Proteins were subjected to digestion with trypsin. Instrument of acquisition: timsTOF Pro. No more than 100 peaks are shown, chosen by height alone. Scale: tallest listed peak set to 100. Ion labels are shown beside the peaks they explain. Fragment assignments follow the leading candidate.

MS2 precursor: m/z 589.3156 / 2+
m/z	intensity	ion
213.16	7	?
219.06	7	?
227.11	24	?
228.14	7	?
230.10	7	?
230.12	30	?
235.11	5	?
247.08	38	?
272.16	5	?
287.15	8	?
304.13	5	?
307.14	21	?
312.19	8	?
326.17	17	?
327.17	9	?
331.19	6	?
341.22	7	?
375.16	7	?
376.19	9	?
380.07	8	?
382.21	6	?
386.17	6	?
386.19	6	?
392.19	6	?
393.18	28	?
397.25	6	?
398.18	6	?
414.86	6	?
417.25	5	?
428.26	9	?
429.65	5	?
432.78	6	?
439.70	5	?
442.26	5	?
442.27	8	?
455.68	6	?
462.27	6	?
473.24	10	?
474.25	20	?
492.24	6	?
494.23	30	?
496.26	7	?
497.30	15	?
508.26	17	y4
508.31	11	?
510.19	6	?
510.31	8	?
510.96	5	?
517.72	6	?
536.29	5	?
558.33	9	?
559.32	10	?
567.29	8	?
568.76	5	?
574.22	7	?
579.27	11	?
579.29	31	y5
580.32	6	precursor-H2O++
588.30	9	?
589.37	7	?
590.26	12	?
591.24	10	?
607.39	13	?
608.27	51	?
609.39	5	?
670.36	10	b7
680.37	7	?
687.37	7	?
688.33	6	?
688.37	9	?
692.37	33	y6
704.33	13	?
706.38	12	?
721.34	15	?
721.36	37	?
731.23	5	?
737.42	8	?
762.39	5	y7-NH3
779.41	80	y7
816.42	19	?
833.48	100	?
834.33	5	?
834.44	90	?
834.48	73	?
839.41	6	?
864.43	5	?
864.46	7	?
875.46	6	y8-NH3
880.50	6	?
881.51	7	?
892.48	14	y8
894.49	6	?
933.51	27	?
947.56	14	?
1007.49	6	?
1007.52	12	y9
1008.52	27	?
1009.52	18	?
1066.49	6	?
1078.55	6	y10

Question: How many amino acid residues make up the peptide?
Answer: 11 residues in total.

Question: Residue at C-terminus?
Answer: Arginine [R].

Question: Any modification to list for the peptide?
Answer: No, nothing to report.

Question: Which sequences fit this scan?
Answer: VADISLAEFGR (near certain)
Likely also present: DMVLLNTMDK/2 at m/z 590.29, with y3 (393.18), y4 (494.23), y5 (608.27), y6 (721.36), y7 (834.44), y8 (933.51)